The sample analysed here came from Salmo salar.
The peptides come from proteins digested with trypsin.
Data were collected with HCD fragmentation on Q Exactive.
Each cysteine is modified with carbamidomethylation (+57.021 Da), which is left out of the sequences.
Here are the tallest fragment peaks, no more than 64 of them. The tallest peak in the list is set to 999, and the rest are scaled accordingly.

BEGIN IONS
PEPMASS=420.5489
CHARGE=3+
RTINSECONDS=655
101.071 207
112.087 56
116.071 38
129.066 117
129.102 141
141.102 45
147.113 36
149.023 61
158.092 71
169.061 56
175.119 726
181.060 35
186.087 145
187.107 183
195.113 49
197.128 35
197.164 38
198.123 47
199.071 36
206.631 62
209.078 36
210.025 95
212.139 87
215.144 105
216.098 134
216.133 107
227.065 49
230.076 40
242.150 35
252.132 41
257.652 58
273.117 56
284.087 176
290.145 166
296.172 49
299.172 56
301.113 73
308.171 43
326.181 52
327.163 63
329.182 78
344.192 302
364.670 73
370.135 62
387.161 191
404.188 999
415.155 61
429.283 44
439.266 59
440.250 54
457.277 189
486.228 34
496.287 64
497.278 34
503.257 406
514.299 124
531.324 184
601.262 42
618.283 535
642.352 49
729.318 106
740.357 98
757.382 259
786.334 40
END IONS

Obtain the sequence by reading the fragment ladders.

With m/z 420.5489 and charge 3+, the precursor has a neutral mass of 1258.625 Da.

y series, reading in from the C-terminus, initial value water plus a proton (19.018):
y1 175.119: +156.101 = R
y2 290.145: +115.026 = D
y3 404.188: +114.043 = N
y4 503.257: +99.069 = V
y5 618.283: +115.026 = D
From the last y ion to the whole peptide (MH+): 641.35 = an unassigned stretch

b ions, from the N-terminus, starting at a proton (1.007):
b2 216.133: +215.126 = a gap that may be K + S (this step gives no order)
b3 344.192: +128.059 = Q
b4 457.277: +113.085 = L/I
b5 514.299: +57.022 = G
b6 642.352: +128.053 = Q
b7 757.382: +115.030 = D

So far the sequence reads <215.126>QLGQDVNDR, with masses in place of the unread parts. L stands for leucine or isoleucine, which have the same mass.

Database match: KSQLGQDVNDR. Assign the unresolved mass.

KS weighs 215.127, for the gap of 215.126.
The whole peptide comes to 1258.627 Da, against 1258.625 measured.

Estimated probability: 99%
Matched peaks: immonium Q (101.07), immonium R-NH3 (112.09), y1-NH3 (158.09), y1 (175.12), GQ internal (186.09), b2-H2O (198.12), SQ internal (216.10), b2 (216.13), ND internal (230.08), QL internal (242.15), y4++ (252.13), b5++ (257.65), y2-NH3 (273.12), y2 (290.15), QLG internal (299.17), GQD internal (301.11), b3-H2O (326.18), b3-NH3 (327.16), SQL internal (329.18), b3 (344.19), y6-H2O++ (364.67), y3-NH3 (387.16), y3 (404.19), a4 (429.28), b4-H2O (439.27), b4-NH3 (440.25), b4 (457.28), y4-NH3 (486.23), b5-H2O (496.29), y4 (503.26), b5 (514.30), y5-NH3 (601.26), y5 (618.28), b6 (642.35), y6-NH3 (729.32), b7-NH3 (740.36), b7 (757.38), y7-NH3 (786.33)